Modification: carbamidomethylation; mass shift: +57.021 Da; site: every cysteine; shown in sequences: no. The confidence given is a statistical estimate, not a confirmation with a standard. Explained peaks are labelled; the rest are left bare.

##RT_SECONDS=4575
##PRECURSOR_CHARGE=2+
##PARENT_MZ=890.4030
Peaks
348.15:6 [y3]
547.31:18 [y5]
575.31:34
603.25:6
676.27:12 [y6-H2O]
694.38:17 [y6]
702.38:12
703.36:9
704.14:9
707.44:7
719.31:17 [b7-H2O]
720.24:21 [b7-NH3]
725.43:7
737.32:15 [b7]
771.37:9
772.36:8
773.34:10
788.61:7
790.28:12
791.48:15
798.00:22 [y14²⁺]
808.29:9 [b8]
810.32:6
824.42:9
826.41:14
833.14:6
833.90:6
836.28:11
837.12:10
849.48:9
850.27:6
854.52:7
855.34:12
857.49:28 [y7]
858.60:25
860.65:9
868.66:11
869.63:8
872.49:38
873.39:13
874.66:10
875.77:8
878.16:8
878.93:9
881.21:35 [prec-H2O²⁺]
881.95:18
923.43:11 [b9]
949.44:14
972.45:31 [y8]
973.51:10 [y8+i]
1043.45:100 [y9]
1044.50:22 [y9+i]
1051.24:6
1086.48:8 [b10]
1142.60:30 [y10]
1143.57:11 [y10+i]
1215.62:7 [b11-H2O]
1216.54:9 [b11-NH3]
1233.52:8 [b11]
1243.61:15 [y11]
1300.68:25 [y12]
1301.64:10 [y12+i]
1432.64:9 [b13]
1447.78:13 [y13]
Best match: ANM(ox)FGTVADYFAQSNK
Reliability: very high
Not ruled out: none in contention
Modifications: oxidation on M3
Monoisotopic mass: 1778.7934 Da
Backbone bonds with an ion: 11 of 15
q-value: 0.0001
Organism: Escherichia coli
Precursor neutral mass: 1778.791 Da

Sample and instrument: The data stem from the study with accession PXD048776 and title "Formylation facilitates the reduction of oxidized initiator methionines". Organism(s): Escherichia coli. Recorded for this sample: method: C18 nanoLC, Orbitrap Fusion Lumos, positive mode, DDA CID. The sample was digested using trypsin. Frag. method: CID. Low-resolution MS/MS; allow 0.5 m/z on fragment masses.